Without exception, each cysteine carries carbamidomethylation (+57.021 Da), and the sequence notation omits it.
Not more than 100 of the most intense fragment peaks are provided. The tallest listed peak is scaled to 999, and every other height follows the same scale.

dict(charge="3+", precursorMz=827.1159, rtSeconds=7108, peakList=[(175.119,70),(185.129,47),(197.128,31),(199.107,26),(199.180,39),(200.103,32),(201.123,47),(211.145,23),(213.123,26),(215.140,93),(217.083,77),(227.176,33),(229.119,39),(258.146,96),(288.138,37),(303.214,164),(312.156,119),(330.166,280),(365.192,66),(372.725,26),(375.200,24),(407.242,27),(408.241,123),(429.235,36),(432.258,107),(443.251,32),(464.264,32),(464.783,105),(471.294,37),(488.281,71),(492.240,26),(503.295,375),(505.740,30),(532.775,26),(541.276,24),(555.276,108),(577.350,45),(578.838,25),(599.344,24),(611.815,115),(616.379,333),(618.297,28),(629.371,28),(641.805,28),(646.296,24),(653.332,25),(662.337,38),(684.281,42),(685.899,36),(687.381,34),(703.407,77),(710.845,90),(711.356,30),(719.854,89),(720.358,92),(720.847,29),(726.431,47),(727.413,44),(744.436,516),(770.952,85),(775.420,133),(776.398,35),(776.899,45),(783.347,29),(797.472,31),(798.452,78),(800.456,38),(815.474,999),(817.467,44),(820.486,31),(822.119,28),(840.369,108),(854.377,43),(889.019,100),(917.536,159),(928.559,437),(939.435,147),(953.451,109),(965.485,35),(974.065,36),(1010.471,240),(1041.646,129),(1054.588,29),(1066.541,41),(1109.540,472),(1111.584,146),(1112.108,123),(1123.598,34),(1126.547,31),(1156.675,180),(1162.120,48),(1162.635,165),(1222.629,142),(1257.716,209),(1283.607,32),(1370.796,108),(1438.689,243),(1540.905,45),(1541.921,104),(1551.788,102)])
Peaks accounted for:
815.474 → y7
744.436 → y6
1109.540 → b11
928.559 → y8
503.295 → y4
616.379 → y5
330.166 → internal LTD
1438.689 → b14
1010.471 → b10
1257.716 → y11
1156.675 → y10
303.214 → y2
917.536 → y17++
939.435 → b9
1222.629 → b12
1041.646 → y9
408.241 → y7++
312.156 → internal LTD-H2O
611.815 → b12++
840.369 → b8
1370.796 → y12
555.276 → b11++
432.258 → y3
464.783 → y8++
1551.788 → b15
889.019 → y16++
258.146 → b3
215.140 → internal LT
720.358 → b14++ isotope
710.845 → b14-H2O++
719.854 → b14++
770.952 → y14++
798.452 → y7-NH3
217.083 → internal TD
365.192 → internal GHVA
1162.120 → y21++
185.129 → internal LA
201.123 → internal VT
726.431 → y6-H2O
776.899 → b15++ isotope
1540.905 → y14
727.413 → y6-NH3
199.180 → internal LL-CO
229.119 → internal DL
662.337 → b13++
429.235 → internal VLTD
974.065 → y18++
685.899 → y12++
776.398 → b15++
227.176 → internal LL
200.103 → internal AQ
443.251 → internal LTDL
820.486 → y15++
797.472 → y7-H2O
197.128 → internal LT-H2O
505.740 → b10++
629.371 → y11++
407.242 → internal LGHV
372.725 → y6++
653.332 → b13-H2O++
578.838 → y10++
646.296 → b6
599.344 → y5-NH3
Sequences that fit:
#1 GVTDCLGHVAVLTDLLAQLAERK (prob. 99%)
Molecular formula: C107H183N31O34S
Monoisotopic mass: 2478.3264 Da
Precursor error: -0.2 ppm
Protein's organism: Myxococcus xanthus

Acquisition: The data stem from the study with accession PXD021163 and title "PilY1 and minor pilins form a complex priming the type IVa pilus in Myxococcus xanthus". Organism of origin: Myxococcus xanthus DK 1622. Recorded for this sample: strain: DK1622 derivative. The peptides come from proteins digested with trypsin. Analysis was carried out on Q Exactive.